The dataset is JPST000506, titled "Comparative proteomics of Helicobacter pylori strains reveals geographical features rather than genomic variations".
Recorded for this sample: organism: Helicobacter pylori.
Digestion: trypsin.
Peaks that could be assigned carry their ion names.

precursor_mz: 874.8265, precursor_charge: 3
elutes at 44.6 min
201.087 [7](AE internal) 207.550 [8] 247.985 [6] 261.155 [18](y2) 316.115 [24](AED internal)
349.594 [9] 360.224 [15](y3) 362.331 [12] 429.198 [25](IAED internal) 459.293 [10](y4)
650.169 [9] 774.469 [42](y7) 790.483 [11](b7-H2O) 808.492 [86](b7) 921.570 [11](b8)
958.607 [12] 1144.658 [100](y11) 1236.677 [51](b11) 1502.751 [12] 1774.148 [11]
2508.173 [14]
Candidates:
1. (cam)-EGKPLLIIAEDIEGEALTTLVVNK - very low
2. EGK(cam)PLLIIAEDIEGEALTTLVVNK - very low
3. E(cam)GKPLLIIAEDIEGEALTTLVVNK - very low
The fragments leave the site open.
Precursor neutral mass: 2621.458 Da